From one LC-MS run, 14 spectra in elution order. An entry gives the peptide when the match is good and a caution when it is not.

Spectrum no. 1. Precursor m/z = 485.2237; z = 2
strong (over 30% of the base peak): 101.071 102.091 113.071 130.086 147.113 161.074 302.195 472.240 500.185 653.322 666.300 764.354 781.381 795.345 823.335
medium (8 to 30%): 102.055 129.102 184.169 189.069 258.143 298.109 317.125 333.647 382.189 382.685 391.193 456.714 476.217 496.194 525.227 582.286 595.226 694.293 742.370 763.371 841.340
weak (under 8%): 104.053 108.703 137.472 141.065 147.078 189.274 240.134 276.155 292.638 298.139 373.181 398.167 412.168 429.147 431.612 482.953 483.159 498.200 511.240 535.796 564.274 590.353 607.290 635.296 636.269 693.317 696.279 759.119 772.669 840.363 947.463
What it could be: no confident match

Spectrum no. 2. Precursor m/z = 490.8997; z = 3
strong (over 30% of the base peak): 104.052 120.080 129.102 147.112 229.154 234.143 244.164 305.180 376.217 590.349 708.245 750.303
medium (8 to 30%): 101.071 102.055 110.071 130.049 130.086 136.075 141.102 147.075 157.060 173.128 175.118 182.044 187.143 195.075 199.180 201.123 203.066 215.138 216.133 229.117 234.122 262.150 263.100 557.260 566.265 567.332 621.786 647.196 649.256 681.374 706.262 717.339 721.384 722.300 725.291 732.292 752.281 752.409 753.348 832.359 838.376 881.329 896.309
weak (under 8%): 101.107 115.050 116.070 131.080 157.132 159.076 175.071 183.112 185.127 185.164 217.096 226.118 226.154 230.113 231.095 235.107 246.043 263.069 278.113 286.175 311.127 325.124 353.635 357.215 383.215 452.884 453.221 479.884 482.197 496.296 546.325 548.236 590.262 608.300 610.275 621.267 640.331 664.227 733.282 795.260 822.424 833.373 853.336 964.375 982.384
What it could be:
1. NPQTGETMTIAASK with a sodium ion in place of a proton (+21.982 Da) (unlocalised), probability 0.90
Source protein: HU family DNA-binding protein (GXM18_22690, A0ABX6JHC0)
Peak identities: 376.217 [y4] | 590.349 [y6] | 129.102 [y1-H2O] | 147.112 [y1] | 234.143 [y2] | 104.052 [imm. M] | 750.303 [b7] | 305.180 [y3] | 130.086 [y1-NH3] | 649.256 [b6] | 216.133 [y2-H2O] | 722.300 [a7] | 566.265 [y11++] | 881.329 [b8] | 721.384 [y7] | 732.292 [b7-H2O] | 621.786 [y12-NH3++] | 195.075 [b2-NH3] | 557.260 [y11-H2O++] | 101.071 [imm. Q] | 733.282 [b7-NH3] | 982.384 [b9] | 286.175 [int(TIA)] | 822.424 [y8] | 230.113 [int(AAS)] | 964.375 [b9-H2O] | 101.107 [imm. K] | 453.221 [y13+++ iso1] | 452.884 [y13+++]

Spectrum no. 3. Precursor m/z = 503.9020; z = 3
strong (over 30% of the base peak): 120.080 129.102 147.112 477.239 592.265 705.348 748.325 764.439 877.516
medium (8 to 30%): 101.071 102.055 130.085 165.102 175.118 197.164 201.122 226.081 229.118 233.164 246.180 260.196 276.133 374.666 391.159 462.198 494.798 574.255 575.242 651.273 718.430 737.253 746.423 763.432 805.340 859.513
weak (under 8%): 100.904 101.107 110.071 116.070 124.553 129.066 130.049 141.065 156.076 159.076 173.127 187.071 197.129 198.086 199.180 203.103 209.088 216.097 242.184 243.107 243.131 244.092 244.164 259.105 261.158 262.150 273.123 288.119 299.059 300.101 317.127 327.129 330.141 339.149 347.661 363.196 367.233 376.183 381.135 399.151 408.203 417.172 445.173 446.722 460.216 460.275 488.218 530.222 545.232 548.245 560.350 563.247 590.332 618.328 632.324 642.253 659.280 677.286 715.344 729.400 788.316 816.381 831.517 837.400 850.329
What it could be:
1. FQN[Deamidated]ATNQLDNTSR, probability 0.98
Calculated mass: 1508.6855 Da; Mass error: -0.9 ppm; Source protein: Large ribosomal subunit protein uL29 (rpmC, A0ABX6JFJ2)
Peak identities: 592.265 [y5] | 120.080 [imm. F] | 705.348 [y6] | 477.239 [y4] | 276.133 [b2] | 101.071 [imm. Q] | 575.242 [y5-NH3] | 391.159 [b3] | 175.118 [y1] | 462.198 [b4] | 574.255 [y5-H2O] | 805.340 [b7] | 363.196 [y3] | 460.216 [y4-NH3] | 677.286 [b6] | 262.150 [y2] | 788.316 [b7-NH3] | 816.381 [y7-NH3] | 563.247 [b5] | 659.280 [b6-H2O] | 288.119 [int(N[Deamidated]AT)] | 545.232 [b5-H2O] | 259.105 [b2-NH3] | 445.173 [b4-NH3] | 408.203 [y7-H2O++]

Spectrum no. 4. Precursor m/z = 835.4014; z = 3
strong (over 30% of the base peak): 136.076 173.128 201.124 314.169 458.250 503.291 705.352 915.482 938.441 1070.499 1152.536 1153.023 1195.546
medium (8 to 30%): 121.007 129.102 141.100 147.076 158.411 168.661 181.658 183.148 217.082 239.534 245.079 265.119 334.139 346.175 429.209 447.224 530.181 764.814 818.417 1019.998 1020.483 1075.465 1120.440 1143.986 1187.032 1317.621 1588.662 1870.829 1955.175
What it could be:
1. ISYTYSEVDKDTGEPISDNNKK selected as M+1, probability 0.90
Calculated mass: 2502.1762 Da; Source protein: Uncharacterized protein (GXM18_09175, A0ABX6JDV0)
Peak identities: 136.076 [imm. Y] | 915.482 [y8] | 458.250 [y8++] | 201.124 [b2] | 173.128 [a2] | 1070.499 [y19++] | 1195.546 [y21++] | 705.352 [y6] | 938.441 [y17++] | 503.291 [y4] | 129.102 [y1-H2O] | 1019.998 [y18++] | 265.119 [int(YT)] | 1187.032 [y21-NH3++] | 346.175 [b3-H2O] | 447.224 [b4-H2O] | 1317.621 [y12] | 217.082 [int(SE)]

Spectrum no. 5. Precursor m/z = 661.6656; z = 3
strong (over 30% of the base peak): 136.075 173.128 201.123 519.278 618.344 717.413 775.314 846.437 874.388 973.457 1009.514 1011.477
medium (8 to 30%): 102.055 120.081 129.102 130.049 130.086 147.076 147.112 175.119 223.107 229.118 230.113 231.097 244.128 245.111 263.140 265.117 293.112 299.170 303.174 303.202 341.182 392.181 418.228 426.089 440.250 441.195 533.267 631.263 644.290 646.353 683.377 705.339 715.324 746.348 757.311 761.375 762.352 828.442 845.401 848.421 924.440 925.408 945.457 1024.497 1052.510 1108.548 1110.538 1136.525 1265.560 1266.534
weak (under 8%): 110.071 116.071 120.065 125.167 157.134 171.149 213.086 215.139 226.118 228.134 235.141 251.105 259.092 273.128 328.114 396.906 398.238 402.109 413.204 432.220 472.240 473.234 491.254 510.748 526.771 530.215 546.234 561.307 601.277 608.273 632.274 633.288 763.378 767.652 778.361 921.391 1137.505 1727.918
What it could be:
1. TEREDGSVVYEVVTN[Deamidated]GVK selected as M+1, probability 0.90
Calculated mass: 1980.9640 Da; Source protein: Acyl-ACP--UDP-N-acetylglucosamine O-acyltransferase (GXM18_05680, A0ABX6J4M8)
Peak identities: 874.388 [b8] | 136.075 [imm. Y] | 973.457 [b9] | 1009.514 [y9] | 717.413 [y7] | 173.128 [int(VT-CO)] | 519.278 [y5] | 618.344 [y6] | 775.314 [b7] | 201.123 [int(VT)] | 418.228 [y4] | 244.128 [int(GSV)] | 293.112 [int(YE)] | 757.311 [b7-H2O] | 303.202 [y3] | 129.102 [y1-H2O] | 231.097 [b2] | 1265.560 [b11] | 945.457 [a9] | 392.181 [int(VYE)] | 102.055 [imm. E] | 265.117 [int(YE-CO)] | 147.112 [y1] | 1136.525 [b10] | 828.442 [y8-H2O] | 229.118 [int(EV)] | 263.140 [int(VY)] | 130.086 [y1-NH3] | 631.263 [b5] | 226.118 [int(GSV-H2O)] | 213.086 [b2-H2O] | 633.288 [b11++]

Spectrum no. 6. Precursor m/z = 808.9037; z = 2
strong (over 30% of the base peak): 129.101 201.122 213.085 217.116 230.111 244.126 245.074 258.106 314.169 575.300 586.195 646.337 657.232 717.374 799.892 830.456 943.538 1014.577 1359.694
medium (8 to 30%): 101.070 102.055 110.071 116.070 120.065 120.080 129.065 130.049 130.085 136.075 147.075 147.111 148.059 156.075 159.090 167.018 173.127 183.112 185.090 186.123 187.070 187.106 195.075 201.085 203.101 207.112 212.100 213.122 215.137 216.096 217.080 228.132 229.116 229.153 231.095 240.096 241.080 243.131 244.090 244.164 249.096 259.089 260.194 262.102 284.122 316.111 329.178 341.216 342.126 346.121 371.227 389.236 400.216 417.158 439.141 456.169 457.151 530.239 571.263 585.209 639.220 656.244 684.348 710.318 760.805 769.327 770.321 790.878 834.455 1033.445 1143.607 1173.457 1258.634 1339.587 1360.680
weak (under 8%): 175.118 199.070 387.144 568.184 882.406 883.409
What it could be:
1. QQ[Deamidated]TDEALLAAGEEIK, probability 0.99
Calculated mass: 1615.7941 Da; Mass error: -0.8 ppm; Source protein: ATPase (GXM18_12065, A0ABX6J7V3)
Peak identities: 717.374 [y7] | 230.111 [a2] | 830.456 [y8] | 943.538 [y9] | 799.892 [precursor-H2O++] | 646.337 [y6] | 1014.577 [y10] | 1359.694 [y13] | 657.232 [b6-NH3] | 129.101 [y1-H2O] | 258.106 [b2] | 575.300 [y5] | 586.195 [b5-NH3] | 314.169 [int(EAL)] | 245.074 [int(DE)] | 213.085 [int(Q[Deamidated]T-H2O)] | 102.055 [imm. E] | 457.151 [b4-NH3] | 217.080 [int(TD)] | 231.095 [int(Q[Deamidated]T)] | 147.111 [y1] | 316.111 [int(DEA)] | 1258.634 [y12] | 241.080 [b2-NH3] | 240.096 [b2-H2O] | 346.121 [int(Q[Deamidated]TD)] | 130.085 [y1-NH3] | 456.169 [b4-H2O] | 260.194 [y2] | 656.244 [b6-H2O] | 1143.607 [y11] | 769.327 [b7-H2O] | 585.209 [b5-H2O] | 1339.587 [b13-H2O] | 417.158 [int(TDEA)] | 101.070 [a1] | 129.065 [int(AG)] | 770.321 [b7-NH3] | 187.070 [int(GE)] | 215.137 [int(EI-CO)] | 243.131 [int(EI)] | 342.126 [b3-NH3] | 389.236 [y3] | 371.227 [y3-H2O] | 259.089 [int(EE)] | 201.085 [int(EA)] | 203.101 [int(Q[Deamidated]T-CO)] | 883.409 [b8-H2O iso1] | 882.406 [b8-H2O] | 199.070 [int(TD-H2O)]

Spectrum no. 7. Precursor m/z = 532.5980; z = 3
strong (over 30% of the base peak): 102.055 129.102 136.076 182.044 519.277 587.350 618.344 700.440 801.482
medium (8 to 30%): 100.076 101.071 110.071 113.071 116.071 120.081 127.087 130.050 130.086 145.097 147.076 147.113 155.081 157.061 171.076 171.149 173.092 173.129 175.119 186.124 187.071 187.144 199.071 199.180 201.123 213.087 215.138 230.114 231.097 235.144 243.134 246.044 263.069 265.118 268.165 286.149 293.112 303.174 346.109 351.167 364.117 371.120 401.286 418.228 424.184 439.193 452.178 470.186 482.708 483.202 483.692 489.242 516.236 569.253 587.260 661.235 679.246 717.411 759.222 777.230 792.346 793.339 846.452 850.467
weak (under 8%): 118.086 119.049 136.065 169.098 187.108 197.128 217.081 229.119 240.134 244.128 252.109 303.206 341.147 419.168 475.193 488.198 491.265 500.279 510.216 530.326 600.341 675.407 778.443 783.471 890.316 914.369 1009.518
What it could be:
1. EDGSVVYEVVTN[Deamidated]GVK, probability 0.98
Calculated mass: 1594.7726 Da; Mass error: -0.3 ppm; Source protein: Acyl-ACP--UDP-N-acetylglucosamine O-acyltransferase (GXM18_05680, A0ABX6J4M8)
Peak identities: 136.076 [imm. Y] | 519.277 [y5] | 618.344 [y6] | 129.102 [y1-H2O] | 102.055 [a1] | 717.411 [y7] | 418.228 [y4] | 147.113 [y1] | 470.186 [b5-H2O] | 130.086 [y1-NH3] | 371.120 [b4-H2O] | 569.253 [b6-H2O] | 846.452 [y8] | 587.260 [b6] | 244.128 [int(GSV)] | 217.081 [a2] | 600.341 [y6-H2O] | 488.198 [b5] | 1009.518 [y9] | 303.206 [y3]

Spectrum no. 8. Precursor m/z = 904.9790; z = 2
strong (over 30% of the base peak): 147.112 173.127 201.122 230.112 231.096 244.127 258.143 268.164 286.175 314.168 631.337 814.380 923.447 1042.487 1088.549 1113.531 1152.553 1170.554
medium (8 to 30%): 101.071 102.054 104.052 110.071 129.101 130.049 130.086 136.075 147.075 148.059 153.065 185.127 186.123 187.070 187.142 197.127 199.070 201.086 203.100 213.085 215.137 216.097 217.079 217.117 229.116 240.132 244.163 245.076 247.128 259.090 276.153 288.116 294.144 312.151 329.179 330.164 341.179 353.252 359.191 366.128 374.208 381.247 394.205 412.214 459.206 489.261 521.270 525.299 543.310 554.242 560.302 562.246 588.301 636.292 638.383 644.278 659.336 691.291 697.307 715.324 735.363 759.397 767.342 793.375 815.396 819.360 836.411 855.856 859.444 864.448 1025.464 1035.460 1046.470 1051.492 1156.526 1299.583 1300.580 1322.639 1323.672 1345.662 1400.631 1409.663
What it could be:
1. LATLSGITQSTVDNLM[Oxidation]K selected as M+1, probability 0.99
Calculated mass: 1806.9397 Da; Source protein: Helix-turn-helix transcriptional regulator (GXM18_21415, A0ABX6JGQ6)
Peak identities: 1152.553 [y10] | 286.175 [b3] | 1088.549 [y10-CH4SO] | 923.447 [y8] | 268.164 [b3-H2O] | 147.112 [y1] | 1409.663 [y13] | 129.101 [y1-H2O] | 1322.639 [y12] | 185.127 [b2] | 521.270 [y4] | 525.299 [b6-H2O] | 1051.492 [y9] | 294.144 [y2] | 130.086 [y1-NH3] | 735.363 [y6] | 381.247 [b4-H2O] | 101.071 [imm. Q] | 636.292 [y5] | 543.310 [b6] | 859.444 [y8-CH4SO] | 104.052 [imm. M] | 836.411 [y7] | 638.383 [b7-H2O]

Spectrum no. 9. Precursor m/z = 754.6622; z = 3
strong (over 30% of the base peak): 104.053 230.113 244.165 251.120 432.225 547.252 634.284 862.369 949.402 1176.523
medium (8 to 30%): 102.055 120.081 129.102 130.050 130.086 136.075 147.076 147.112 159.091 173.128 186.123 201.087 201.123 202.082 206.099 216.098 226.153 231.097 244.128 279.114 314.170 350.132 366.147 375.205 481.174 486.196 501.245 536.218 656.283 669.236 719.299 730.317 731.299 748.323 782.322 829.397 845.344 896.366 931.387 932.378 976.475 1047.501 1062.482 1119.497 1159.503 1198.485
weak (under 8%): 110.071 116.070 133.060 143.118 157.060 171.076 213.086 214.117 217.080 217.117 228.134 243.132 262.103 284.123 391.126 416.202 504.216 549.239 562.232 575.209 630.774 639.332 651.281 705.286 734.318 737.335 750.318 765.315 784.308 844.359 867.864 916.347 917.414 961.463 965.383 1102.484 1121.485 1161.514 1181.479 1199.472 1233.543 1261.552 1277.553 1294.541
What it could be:
1. MFSDMGLNSTGGLSNNSN[Deamidated]GMPK selected as M+2, probability 0.90
Calculated mass: 2258.9606 Da; Source protein: Dihydropteroate synthase (GXM18_01145, A0ABX6J5X4)
Peak identities: 244.165 [y2] | 949.402 [y9] | 251.120 [a2] | 432.225 [y4] | 634.284 [y6] | 862.369 [y8] | 547.252 [y5] | 104.053 [imm. M] | 1176.523 [y12] | 748.323 [y7] | 279.114 [b2] | 120.081 [imm. F] | 147.112 [y1] | 932.378 [y9-NH3] | 129.102 [y1-H2O] | 201.123 [int(LS)] | 226.153 [y2-H2O] | 1119.497 [y11] | 481.174 [b4] | 782.322 [b7] | 375.205 [y3] | 202.082 [int(NS)] | 669.236 [b6] | 1062.482 [y10] | 931.387 [y9-H2O] | 896.366 [b8] | 845.344 [y8-NH3] | 1159.503 [y12-NH3] | 350.132 [int(FSD)] | 130.086 [y1-NH3] | 173.128 [int(LS-CO)] | 731.299 [y7-NH3] | 1198.485 [b12] | 216.098 [int(TGG)] | 366.147 [b3] | 730.317 [y7-H2O] | 228.134 [int(LN)] | 965.383 [b9-H2O] | 630.774 [y13-NH3++] | 1294.541 [b13-NH3] | 1102.484 [y11-NH3] | 391.126 [int(SDMG)] | 844.359 [y8-H2O]

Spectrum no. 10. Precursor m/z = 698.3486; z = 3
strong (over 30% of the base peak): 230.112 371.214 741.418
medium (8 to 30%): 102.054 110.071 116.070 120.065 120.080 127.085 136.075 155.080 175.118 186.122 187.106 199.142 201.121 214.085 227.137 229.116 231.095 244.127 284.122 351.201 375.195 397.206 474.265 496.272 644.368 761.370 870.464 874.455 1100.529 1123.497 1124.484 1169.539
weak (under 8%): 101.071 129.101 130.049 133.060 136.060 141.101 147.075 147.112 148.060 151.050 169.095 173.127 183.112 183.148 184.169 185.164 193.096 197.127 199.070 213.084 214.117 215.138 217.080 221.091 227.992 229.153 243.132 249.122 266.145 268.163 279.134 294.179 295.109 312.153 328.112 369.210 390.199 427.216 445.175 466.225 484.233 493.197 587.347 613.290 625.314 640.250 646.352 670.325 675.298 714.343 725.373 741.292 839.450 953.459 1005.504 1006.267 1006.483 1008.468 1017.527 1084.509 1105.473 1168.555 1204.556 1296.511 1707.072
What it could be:
1. GPLTDFTFEDVEPGIVAER selected as M+1, probability 0.99
Calculated mass: 2091.0161 Da; Source protein: 4Fe-4S ferredoxin (GXM18_18315, A0ABX6JEN8)
Peak identities: 741.418 [y7] | 371.214 [y7++] | 120.080 [imm. F] | 102.054 [imm. E] | 644.368 [y6] | 1123.497 [b10] | 474.265 [y4] | 155.080 [b2] | 870.464 [y8] | 397.206 [int(EPGI)] | 375.195 [y3] | 351.201 [b4-H2O] | 127.085 [a2] | 175.118 [y1] | 284.122 [int(EPG)] | 369.210 [b4] | 268.163 [b3] | 587.347 [y5] | 714.343 [b7-H2O] | 484.233 [b5] | 466.225 [b5-H2O] | 1008.468 [b9] | 1105.473 [b10-H2O] | 427.216 [y8-NH3++] | 613.290 [b6-H2O] | 294.179 [y5++] | 1204.556 [b11-H2O]

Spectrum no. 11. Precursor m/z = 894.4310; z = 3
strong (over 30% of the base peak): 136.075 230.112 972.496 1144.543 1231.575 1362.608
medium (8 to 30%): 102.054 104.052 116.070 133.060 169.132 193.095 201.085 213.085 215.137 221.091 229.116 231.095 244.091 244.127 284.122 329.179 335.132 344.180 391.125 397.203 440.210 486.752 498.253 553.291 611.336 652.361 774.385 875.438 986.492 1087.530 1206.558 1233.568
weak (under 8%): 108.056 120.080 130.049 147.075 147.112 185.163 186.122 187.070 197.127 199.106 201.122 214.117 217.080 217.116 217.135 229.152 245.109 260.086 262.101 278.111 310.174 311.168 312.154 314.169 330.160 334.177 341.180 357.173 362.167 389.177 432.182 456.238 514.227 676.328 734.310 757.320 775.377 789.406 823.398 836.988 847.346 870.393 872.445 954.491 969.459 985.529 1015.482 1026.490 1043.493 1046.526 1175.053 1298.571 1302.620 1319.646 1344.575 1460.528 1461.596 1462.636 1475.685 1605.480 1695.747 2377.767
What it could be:
1. GYNPVN[Deamidated]QIVGYIMSGDPTYITSYK, probability 0.50
2. GYNPVNQ[Deamidated]IVGYIMSGDPTYITSYK, probability 0.40
Source protein: UPF0297 protein GXM18_20580 (GXM18_20580, A0ABX6JEF4)
Peak identities for the first candidate: 972.496 [y8] | 136.075 [imm. Y] | 1231.575 [y11] | 1362.608 [y12] | 1144.543 [y10] | 193.095 [a2] | 213.085 [int(DP)] | 498.253 [y4] | 221.091 [b2] | 486.752 [y8++] | 1087.530 [y9] | 1206.558 [b11] | 335.132 [b3] | 397.203 [y3] | 611.336 [y5] | 440.210 [int(PVN[Deamidated]Q)] | 215.137 [int(IT)] | 169.132 [int(PV-CO)] | 986.492 [b9] | 104.052 [imm. M] | 553.291 [int(PVN[Deamidated]QI)] | 652.361 [int(PVN[Deamidated]QIV)] | 391.125 [int(MSGD)] | 774.385 [y6] | 875.438 [y7] | 244.091 [int(N[Deamidated]Q)] | 147.075 [y2-NH3++] | 147.112 [y1] | 1043.493 [b10] | 1475.685 [y13] | 197.127 [int(PV)] | 432.182 [b4] | 311.168 [int(NPV)] | 969.459 [b9-NH3] | 278.111 [int(YN)] | 312.154 [int(PVN[Deamidated])] | 357.173 [int(N[Deamidated]QI)] | 1695.747 [y15] | 199.106 [y3++] | 456.238 [int(VN[Deamidated]QI)] | 310.174 [y2] | 1319.646 [b12] | 1302.620 [b12-NH3] | 870.393 [b8-NH3] | 260.086 [int(SGD)] | 1026.490 [b10-NH3] | 514.227 [b5-NH3] | 362.167 [int(PTY)] | 757.320 [b7-NH3] | 954.491 [y17++]

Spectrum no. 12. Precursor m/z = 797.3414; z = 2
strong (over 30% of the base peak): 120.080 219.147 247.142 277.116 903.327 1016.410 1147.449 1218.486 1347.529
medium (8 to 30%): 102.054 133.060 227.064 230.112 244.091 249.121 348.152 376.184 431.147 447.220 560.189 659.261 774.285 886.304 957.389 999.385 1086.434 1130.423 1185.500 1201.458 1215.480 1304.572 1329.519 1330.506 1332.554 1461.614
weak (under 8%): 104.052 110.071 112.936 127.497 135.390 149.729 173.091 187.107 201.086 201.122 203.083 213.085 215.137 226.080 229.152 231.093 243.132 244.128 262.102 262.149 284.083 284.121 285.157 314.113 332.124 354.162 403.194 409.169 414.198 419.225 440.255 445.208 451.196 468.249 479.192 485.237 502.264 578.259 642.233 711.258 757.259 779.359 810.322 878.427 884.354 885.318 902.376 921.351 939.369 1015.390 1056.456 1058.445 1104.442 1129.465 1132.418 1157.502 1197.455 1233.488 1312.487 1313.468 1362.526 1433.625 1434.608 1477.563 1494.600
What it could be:
1. VFEAMLEDVEFEN + a sodium ion in place of a proton (+21.982 Da) (site open), probability 0.90
Source protein: DUF1292 domain-containing protein (GXM18_20590, A0ABX6JC28)
Peak identities: 219.147 [a2] | 120.080 [imm. F] | 247.142 [b2] | 1218.486 [y10] | 1016.410 [y8] | 1347.529 [y11] | 1147.449 [y9] | 903.327 [y7] | 277.116 [int(FE)] | 133.060 [y1] | 1330.506 [y11-NH3] | 376.184 [b3] | 1185.500 [b10] | 348.152 [int(FEA)] | 1201.458 [y10-NH3] | 774.285 [y6] | 659.261 [y5] | 1130.423 [y9-NH3] | 447.220 [b4] | 249.121 [int(FE-CO)] | 244.091 [y2-H2O] | 999.385 [y8-NH3] | 1461.614 [b12] | 886.304 [y7-NH3] | 1329.519 [y11-H2O] | 560.189 [y4] | 102.054 [imm. E] | 201.086 [int(EA)] | 757.259 [y6-NH3] | 1494.600 [y12] | 1157.502 [a10] | 642.233 [y5-NH3] | 885.318 [y7-H2O] | 332.124 [int(EAM)] | 479.192 [int(FEAM)] | 262.102 [y2] | 578.259 [b5] | 1477.563 [y12-NH3] | 215.137 [int(LE-CO)] | 104.052 [imm. M] | 243.132 [int(LE)] | 173.091 [int(EA-CO)] | 419.225 [a4] | 409.169 [y3] | 203.083 [int(AM)] | 314.113 [int(EAM-H2O)] | 445.208 [int(EAML)]

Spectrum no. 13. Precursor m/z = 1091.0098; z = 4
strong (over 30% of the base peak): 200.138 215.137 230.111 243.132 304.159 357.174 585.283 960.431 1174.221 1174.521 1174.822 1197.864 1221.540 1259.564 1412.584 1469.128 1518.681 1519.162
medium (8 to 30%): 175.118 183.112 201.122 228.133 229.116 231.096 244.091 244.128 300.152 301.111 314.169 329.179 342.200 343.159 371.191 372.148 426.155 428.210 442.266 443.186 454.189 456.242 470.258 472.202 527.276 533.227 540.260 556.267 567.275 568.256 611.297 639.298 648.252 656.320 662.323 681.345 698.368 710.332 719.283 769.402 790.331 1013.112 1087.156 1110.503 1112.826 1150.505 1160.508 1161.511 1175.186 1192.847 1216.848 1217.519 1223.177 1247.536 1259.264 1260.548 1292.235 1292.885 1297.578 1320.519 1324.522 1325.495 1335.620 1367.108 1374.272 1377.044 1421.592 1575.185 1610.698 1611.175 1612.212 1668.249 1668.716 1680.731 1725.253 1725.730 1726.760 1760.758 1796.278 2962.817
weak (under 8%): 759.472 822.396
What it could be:
1. IENIDLAAANDAIVIALCSAEGIAADNDERMM[+15.9949]HCQNMLER selected as M+1, probability 0.50
2. IENIDLAAANDAIVIALCSAEGIAADNDERM[+15.9949]MHCQNMLER selected as M+1, probability 0.35
3. something else, probability 0.15
Source protein: Dihydropteroate synthase (GXM18_01145, A0ABX6J5X4)
Peak identities for the first candidate: 357.174 [b3] | 304.159 [y2] | 243.132 [b2] | 1221.540 [y34+++] | 1518.681 [y27++] | 215.137 [a2] | 1412.584 [y25++] | 1469.128 [y26++] | 1197.864 [y33+++] | 585.283 [b5] | 343.159 [int(NID)] | 300.152 [int(DLA)] | 175.118 [y1] | 1297.578 [y36+++] | 470.258 [b4] | 1320.519 [y23++] | 1575.185 [y28++] | 568.256 [b5-NH3] | 371.191 [int(DLAA)] | 567.275 [b5-H2O] | 1150.505 [y31+++] | 769.402 [b7] | 1760.758 [y32++] | 472.202 [int(ENID)] | 1796.278 [y33++] | 698.368 [b6] | 329.179 [a3] | 681.345 [b6-NH3] | 301.111 [int(AND)] | 372.148 [int(AAND)] | 1668.249 [y30++] | 1725.253 [y31++] | 342.200 [int(IDL)] | 662.323 [y5] | 456.242 [int(NIDL)]

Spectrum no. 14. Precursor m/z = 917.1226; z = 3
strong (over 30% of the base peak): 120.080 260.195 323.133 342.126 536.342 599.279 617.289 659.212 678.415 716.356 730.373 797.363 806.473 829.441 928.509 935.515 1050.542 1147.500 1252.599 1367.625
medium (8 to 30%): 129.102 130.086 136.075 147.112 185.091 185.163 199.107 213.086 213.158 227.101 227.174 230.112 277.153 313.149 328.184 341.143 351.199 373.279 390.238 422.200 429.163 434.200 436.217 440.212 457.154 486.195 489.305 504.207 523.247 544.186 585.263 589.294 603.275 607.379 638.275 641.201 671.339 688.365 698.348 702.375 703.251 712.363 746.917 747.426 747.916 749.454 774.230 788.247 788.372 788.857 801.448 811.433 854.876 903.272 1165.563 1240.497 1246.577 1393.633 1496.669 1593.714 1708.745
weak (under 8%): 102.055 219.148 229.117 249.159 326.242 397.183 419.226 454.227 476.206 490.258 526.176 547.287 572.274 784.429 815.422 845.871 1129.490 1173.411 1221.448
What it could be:
1. VN[Ammonia-loss]GSVYLLVIDPEDSDDEGAAAYILK, probability 0.70
2. something else, probability 0.30
Peak identities: 797.363 [y15++] | 806.473 [y8] | 829.441 [b8] | 342.126 [int(DPE)] | 678.415 [y6] | 716.356 [b7] | 928.509 [b9] | 260.195 [y2] | 1367.625 [y13] | 536.342 [y4] | 323.133 [b4-H2O] | 1252.599 [y12] | 1050.542 [y10] | 935.515 [y9] | 659.212 [int(PEDSDD)] | 373.279 [y3] | 607.379 [y5] | 1165.563 [y11] | 341.143 [b4] | 544.186 [int(PEDSD)] | 147.112 [y1] | 136.075 [imm. Y] | 457.154 [int(DPED)] | 213.158 [int(LV)] | 603.275 [b6] | 227.101 [int(PE)] | 185.163 [int(LV-CO)] | 749.454 [y7] | 1593.714 [y15] | 422.200 [b5-H2O] | 854.876 [y16++] | 698.348 [b7-H2O] | 811.433 [b8-H2O] | 277.153 [int(YL)] | 129.102 [y1-H2O] | 390.238 [int(YLL)] | 440.212 [b5] | 213.086 [int(DP)] | 801.448 [a8] | 585.263 [b6-H2O] | 788.857 [y15-NH3++] | 130.086 [y1-NH3] | 199.107 [int(PE-CO)] | 1496.669 [y14] | 489.305 [int(VYLL)] | 185.091 [int(DP-CO)] | 688.365 [a7] | 328.184 [int(VID)] | 1708.745 [y16] | 227.174 [int(LL)] | 313.149 [a4] | 845.871 [y16-H2O++] | 326.242 [int(LLV)] | 249.159 [int(YL-CO)] | 102.055 [imm. E] | 419.226 [int(AAYI)] | 229.117 [int(ID)]

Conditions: The sample originates from Blautia producta ATCC 27340 = DSM 2950. Experimental condition: strain: DSM 2950; genome: CP039126; material: cells; time: exponential phase; medium: YCFA; extract: low-molecular-weight fraction, basic depletion (ACN/TEAB). Digestion protease: trypsin. Fragmentation type: HCD.